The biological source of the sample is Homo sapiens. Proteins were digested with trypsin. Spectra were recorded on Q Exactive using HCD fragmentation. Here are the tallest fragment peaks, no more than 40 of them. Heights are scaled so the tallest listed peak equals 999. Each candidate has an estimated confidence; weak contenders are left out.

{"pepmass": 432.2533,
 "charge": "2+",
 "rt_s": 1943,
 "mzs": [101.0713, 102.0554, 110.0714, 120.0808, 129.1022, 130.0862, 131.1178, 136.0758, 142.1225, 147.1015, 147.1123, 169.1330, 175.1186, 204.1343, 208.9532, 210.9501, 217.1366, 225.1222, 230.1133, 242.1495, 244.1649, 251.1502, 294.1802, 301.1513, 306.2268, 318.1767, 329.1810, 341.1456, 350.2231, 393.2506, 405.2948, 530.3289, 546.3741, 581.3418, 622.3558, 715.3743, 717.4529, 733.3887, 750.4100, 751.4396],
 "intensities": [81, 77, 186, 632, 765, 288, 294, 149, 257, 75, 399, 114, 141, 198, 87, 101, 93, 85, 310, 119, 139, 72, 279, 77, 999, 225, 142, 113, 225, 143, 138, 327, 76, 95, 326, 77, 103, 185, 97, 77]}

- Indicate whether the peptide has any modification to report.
  Negative.

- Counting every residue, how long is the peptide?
  Peptide length = 7 residues.

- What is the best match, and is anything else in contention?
  LQTQVFK (very strong)

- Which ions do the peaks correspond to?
  101.0713	Q immonium
120.0808	F immonium
129.1022	y1-H2O
130.0862	y1-NH3
147.1123	y1
225.1222	b2-NH3
242.1495	b2
294.1802	y2
329.1810	TQV internal
393.2506	y3
622.3558	y5
733.3887	y6-NH3
750.4100	y6

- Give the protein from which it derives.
  Small ribosomal subunit protein uS4 (RPS9, P46781), residues 110 to 116.

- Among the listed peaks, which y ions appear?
  y1, y2, y3, y5 and y6.

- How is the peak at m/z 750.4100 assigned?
  m/z 750.4100 is labelled y6, which refers to the last 6 residues (QTQVFK), charge 1+.

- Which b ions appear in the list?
  b2.